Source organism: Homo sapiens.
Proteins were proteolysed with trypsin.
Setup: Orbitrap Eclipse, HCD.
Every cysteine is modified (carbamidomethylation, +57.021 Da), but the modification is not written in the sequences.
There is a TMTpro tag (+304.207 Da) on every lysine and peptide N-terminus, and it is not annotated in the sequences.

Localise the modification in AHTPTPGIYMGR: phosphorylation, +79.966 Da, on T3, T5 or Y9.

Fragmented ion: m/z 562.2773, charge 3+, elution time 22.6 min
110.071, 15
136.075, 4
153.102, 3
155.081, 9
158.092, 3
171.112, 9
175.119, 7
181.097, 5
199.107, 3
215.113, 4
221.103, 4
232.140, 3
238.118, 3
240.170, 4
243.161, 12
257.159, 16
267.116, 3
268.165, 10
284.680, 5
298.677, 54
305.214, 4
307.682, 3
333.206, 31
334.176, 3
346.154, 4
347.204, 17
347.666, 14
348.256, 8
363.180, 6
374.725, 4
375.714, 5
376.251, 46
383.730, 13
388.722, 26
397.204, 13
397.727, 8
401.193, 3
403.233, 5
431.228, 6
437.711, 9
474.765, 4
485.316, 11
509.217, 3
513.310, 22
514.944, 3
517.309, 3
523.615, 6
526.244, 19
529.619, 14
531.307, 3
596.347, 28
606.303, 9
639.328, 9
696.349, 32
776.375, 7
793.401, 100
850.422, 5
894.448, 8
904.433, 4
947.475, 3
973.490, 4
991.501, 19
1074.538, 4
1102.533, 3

What is seen for b3²⁺ at 347.666, y8 at 894.448 and y9 at 991.501 fits T3 and does not fit T5. Ion(s) y4 at 526.244, y6 at 696.349 and y7 at 793.401: match for T3, no match for Y9. The modification is located at T3, i.e. AHT[Phospho]PTPGIYMGR.

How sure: 99%
Peak assignments:
H immonium	110.071
Y immonium	136.075
int(PG)	155.081
y1-NH3	158.092
int(GI)	171.112
y1	175.119
int(PT-H2O)	181.097
int(PT)	199.107
y2-NH3	215.113
y2	232.140
b2²⁺	257.159
int(PGI)	268.165
b3-H3PO4²⁺	298.677
intact tag	305.214
int(GIY)	334.176
y3-NH3	346.154
b4-H3PO4²⁺	347.204
b3²⁺	347.666
a1	348.256
y3	363.180
b1	376.251
y7²⁺	397.204
b5-H3PO4²⁺	397.727
int(PGIY)	431.228
b5-H2O²⁺	437.711
b7-H3PO4²⁺	474.765
a2	485.316
y4-NH3	509.217
b2	513.310
y4	526.244
p-H3PO4³⁺	529.619
b8-H3PO4²⁺	531.307
b3-H3PO4	596.347
y11-H3PO4²⁺	606.303
y5	639.328
y6	696.349
y7-NH3	776.375
y7	793.401
y8	894.448
y9-H2O	973.490
y9	991.501
y10-H3PO4	1074.538